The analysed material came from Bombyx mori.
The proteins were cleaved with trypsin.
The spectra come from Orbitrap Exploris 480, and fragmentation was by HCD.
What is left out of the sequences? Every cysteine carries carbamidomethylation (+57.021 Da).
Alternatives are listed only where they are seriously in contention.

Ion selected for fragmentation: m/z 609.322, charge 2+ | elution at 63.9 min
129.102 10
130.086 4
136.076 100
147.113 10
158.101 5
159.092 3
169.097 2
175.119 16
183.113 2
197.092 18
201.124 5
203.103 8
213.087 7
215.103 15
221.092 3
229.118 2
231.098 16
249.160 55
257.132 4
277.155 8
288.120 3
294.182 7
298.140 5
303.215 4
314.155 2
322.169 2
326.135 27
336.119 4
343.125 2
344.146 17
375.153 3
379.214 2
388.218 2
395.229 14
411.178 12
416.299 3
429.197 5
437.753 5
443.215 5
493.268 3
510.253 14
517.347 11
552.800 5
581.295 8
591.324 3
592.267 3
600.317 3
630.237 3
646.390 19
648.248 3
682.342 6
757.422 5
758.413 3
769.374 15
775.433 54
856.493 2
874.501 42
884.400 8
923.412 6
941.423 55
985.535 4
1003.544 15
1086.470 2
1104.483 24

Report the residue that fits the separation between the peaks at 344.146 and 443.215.
Observed difference: 99.069. Matching residue: valine (V). Residue mass: 99.068.

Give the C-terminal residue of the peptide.
R, that is, arginine.

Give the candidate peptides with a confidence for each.
(ac)-ATEVEETIKR
Conf.: very high

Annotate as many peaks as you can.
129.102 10 none
130.086 4 none
136.076 100 none
147.113 10 none
158.101 5 none
159.092 3 none
169.097 2 none
175.119 16 y1+
183.113 2 none
197.092 18 b2-H2O+
201.124 5 none
203.103 8 none
213.087 7 none
215.103 15 b2+
221.092 3 none
229.118 2 none
231.098 16 none
249.160 55 none
257.132 4 none
277.155 8 none
288.120 3 none
294.182 7 none
298.140 5 none
303.215 4 y2+
314.155 2 none
322.169 2 none
326.135 27 b3-H2O+
336.119 4 none
343.125 2 none
344.146 17 b3+
375.153 3 none
379.214 2 y6-H2O++
388.218 2 y6++
395.229 14 none
411.178 12 none
416.299 3 y3+
429.197 5 none
437.753 5 y7++
443.215 5 b4+
493.268 3 y8-H2O++
510.253 14 none
517.347 11 y4+
552.800 5 y9++
581.295 8 none
591.324 3 none
592.267 3 none
600.317 3 precursor-H2O++
630.237 3 none
646.390 19 y5+
648.248 3 none
682.342 6 none
757.422 5 y6-H2O+
758.413 3 y6-NH3+
769.374 15 none
775.433 54 y6+
856.493 2 y7-H2O+
874.501 42 y7+
884.400 8 none
923.412 6 none
941.423 55 none
985.535 4 y8-H2O+
1003.544 15 y8+
1086.470 2 none
1104.483 24 none

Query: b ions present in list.
b2, b3 and b4.

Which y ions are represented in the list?
y1, y2, y3, y4, y5, y6, y7, y8 and y9.

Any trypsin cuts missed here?
Cleavage did not occur after K9; the total is 1.